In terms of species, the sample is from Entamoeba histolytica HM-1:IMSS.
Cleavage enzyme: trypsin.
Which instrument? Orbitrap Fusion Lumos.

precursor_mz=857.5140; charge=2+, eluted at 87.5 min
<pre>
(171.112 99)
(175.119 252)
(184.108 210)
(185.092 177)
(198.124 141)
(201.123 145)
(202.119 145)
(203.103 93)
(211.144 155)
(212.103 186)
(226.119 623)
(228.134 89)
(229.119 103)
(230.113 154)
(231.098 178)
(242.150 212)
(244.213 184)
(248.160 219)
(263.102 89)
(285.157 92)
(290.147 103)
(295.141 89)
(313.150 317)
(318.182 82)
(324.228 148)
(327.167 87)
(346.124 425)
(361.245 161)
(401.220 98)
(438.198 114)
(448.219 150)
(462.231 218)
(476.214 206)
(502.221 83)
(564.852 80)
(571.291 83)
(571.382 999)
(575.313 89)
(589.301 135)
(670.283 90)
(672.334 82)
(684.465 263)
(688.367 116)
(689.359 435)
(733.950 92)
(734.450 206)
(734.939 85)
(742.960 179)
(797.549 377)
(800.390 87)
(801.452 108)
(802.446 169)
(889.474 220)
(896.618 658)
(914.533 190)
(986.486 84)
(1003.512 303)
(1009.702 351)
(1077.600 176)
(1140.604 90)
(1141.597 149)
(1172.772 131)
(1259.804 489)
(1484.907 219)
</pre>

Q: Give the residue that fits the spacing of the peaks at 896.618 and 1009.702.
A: They sit 113.084 apart, and that matches leucine or isoleucine (L/I) (residue mass 113.084).

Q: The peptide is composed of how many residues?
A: Length: 15 residues.

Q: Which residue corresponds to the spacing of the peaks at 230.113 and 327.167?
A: Peak-to-peak difference 97.054; matches proline (P), residue mass 97.053.

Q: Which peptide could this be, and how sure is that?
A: QTPQSYIVLLPLLTK
Estimated confidence: confident, 99%

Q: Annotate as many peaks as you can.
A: 198.12 (int(PQ-CO)) | 202.12 (a2+) | 211.14 (int(LP)) | 212.10 (b2-H2O+) | 226.12 (int(PQ)) | 230.11 (b2+) | 248.16 (y2+) | 295.14 (int(PQS-H2O)) | 313.15 (int(PQS)) | 324.23 (int(LLP)) | 327.17 (b3+) | 361.25 (y3+) | 438.20 (b4-NH3+) | 476.21 (int(PQSY)) | 571.38 (y5+) | 589.30 (int(PQSYI)) | 684.47 (y6+) | 688.37 (int(PQSYIV)) | 733.95 (y13-H2O++) | 734.45 (y13-NH3++) | 742.96 (y13++) | 797.55 (y7+) | 800.39 (b7-H2O+) | 896.62 (y8+) | 1009.70 (y9+) | 1172.77 (y10+) | 1259.80 (y11+) | 1484.91 (y13+)